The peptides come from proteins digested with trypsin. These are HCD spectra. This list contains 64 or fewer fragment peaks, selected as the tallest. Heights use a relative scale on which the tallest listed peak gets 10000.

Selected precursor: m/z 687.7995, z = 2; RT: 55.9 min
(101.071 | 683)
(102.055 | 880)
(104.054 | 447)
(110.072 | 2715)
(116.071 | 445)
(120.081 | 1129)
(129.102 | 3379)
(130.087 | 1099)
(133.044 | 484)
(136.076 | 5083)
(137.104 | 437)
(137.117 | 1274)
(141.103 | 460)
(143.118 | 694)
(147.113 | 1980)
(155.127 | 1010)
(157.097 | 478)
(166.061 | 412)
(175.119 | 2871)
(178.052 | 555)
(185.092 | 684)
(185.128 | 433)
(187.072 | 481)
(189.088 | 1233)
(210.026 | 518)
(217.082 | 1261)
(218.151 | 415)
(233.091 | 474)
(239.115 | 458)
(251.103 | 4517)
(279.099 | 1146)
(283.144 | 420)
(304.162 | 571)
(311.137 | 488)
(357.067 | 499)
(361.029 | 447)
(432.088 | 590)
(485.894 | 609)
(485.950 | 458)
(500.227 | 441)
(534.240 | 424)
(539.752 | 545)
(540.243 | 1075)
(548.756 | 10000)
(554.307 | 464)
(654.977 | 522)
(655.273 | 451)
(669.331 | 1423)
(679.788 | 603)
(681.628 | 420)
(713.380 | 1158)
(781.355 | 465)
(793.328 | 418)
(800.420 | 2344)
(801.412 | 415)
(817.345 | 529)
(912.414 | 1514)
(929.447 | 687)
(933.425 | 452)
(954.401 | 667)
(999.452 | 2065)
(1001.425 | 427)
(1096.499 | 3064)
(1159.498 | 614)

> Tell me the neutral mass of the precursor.
It comes to 1373.584 Da, via (m/z − 1.00728) × 2.

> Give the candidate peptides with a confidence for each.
{"DYPSNEDLHER": 0.99}

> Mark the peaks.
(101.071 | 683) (unknown)
(102.055 | 880) (imm E)
(104.054 | 447) (unknown)
(110.072 | 2715) (imm H)
(116.071 | 445) (unknown)
(120.081 | 1129) (unknown)
(129.102 | 3379) (unknown)
(130.087 | 1099) (unknown)
(133.044 | 484) (unknown)
(136.076 | 5083) (imm Y)
(137.104 | 437) (unknown)
(137.117 | 1274) (unknown)
(141.103 | 460) (unknown)
(143.118 | 694) (unknown)
(147.113 | 1980) (unknown)
(155.127 | 1010) (unknown)
(157.097 | 478) (internal PS-CO)
(166.061 | 412) (unknown)
(175.119 | 2871) (y1+)
(178.052 | 555) (unknown)
(185.092 | 684) (internal PS)
(185.128 | 433) (unknown)
(187.072 | 481) (unknown)
(189.088 | 1233) (unknown)
(210.026 | 518) (unknown)
(217.082 | 1261) (unknown)
(218.151 | 415) (unknown)
(233.091 | 474) (unknown)
(239.115 | 458) (unknown)
(251.103 | 4517) (a2+)
(279.099 | 1146) (b2+)
(283.144 | 420) (unknown)
(304.162 | 571) (y2+)
(311.137 | 488) (unknown)
(357.067 | 499) (unknown)
(361.029 | 447) (unknown)
(432.088 | 590) (unknown)
(485.894 | 609) (unknown)
(485.950 | 458) (unknown)
(500.227 | 441) (y8++)
(534.240 | 424) (unknown)
(539.752 | 545) (y9-H2O++)
(540.243 | 1075) (y9-NH3++)
(548.756 | 10000) (y9++)
(554.307 | 464) (y4+)
(654.977 | 522) (unknown)
(655.273 | 451) (unknown)
(669.331 | 1423) (y5+)
(679.788 | 603) (unknown)
(681.628 | 420) (unknown)
(713.380 | 1158) (unknown)
(781.355 | 465) (y6-NH3+)
(793.328 | 418) (unknown)
(800.420 | 2344) (unknown)
(801.412 | 415) (unknown)
(817.345 | 529) (unknown)
(912.414 | 1514) (y7+)
(929.447 | 687) (unknown)
(933.425 | 452) (unknown)
(954.401 | 667) (unknown)
(999.452 | 2065) (y8+)
(1001.425 | 427) (unknown)
(1096.499 | 3064) (y9+)
(1159.498 | 614) (unknown)

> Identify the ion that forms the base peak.
Assignment for m/z 548.756: y9++, i.e. the last 9 residues (PSNEDLHER), charge 2+.

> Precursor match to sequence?
Since the calculated m/z is 687.7997, the error works out to -0.2 ppm.

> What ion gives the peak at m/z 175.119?
mz=175.119; ion=y1+; description=the last residue (R), charge 1+